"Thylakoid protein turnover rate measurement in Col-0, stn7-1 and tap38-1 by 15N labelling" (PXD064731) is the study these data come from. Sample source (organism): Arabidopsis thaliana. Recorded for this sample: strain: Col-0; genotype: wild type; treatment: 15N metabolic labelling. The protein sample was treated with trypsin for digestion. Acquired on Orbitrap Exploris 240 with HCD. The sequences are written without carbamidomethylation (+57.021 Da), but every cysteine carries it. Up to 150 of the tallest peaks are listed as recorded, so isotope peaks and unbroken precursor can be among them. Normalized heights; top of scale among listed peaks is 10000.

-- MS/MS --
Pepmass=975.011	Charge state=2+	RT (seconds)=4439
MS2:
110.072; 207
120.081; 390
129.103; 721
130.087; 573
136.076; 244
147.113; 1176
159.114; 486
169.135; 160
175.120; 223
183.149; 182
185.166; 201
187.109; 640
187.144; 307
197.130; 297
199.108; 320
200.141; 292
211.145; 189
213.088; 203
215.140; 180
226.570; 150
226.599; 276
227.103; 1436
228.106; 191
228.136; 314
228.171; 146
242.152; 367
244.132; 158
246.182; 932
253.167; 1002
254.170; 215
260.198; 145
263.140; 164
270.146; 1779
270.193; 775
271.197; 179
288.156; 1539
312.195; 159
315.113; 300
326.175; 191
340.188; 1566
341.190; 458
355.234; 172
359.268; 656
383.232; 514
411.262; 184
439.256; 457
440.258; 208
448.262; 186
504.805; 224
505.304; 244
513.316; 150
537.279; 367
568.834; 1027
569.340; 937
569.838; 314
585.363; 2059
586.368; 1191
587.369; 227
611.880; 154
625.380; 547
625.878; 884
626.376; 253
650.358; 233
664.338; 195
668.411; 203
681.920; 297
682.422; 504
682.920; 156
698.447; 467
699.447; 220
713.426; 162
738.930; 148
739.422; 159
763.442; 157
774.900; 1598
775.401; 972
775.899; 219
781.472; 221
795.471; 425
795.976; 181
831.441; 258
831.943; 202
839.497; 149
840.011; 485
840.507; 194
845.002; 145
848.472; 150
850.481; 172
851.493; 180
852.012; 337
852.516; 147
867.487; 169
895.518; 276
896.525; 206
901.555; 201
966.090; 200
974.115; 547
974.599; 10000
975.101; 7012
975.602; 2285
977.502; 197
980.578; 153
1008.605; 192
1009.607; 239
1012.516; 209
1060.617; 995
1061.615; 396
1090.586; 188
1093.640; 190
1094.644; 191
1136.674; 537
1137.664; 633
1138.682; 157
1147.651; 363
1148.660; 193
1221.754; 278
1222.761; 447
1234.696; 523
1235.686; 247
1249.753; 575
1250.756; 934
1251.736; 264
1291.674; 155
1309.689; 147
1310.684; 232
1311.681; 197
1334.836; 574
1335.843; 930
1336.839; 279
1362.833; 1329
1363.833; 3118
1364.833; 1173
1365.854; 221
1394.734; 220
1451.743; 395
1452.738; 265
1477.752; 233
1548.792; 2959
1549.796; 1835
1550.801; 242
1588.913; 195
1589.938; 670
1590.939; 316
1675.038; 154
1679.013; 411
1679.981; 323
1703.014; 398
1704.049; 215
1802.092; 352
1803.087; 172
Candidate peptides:
- SVTLPGCSSPLSLLGTGFR - very strong
Mods: only the fixed ones; Explained intensity: 21%; Cleavages seen: 10 of 18; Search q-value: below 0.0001
What each peak is: 120.081 [immonium F]; 159.114 [a2]; 175.120 [y1]; 187.109 [b2]; 270.146 [b3-18]; 288.156 [b3]; 312.195 [internal TLP]; 315.113 [internal PGC]; 383.232 [b4-18]; 411.262 [internal VTLP]; 537.279 [y5]; 763.442 [y7]; 774.900 [y15^2]; 775.401 [y15^2+i]; 775.899 [y15^2+2i]; 831.441 [y16^2]; 831.943 [y16^2+i]; 850.481 [y8]; 1060.617 [y10]; 1061.615 [y10+i]; 1147.651 [y11]; 1148.660 [y11+i]; 1451.743 [y14]; 1452.738 [y14+i]; 1548.792 [y15]; 1549.796 [y15+i]; 1550.801 [y15+2i]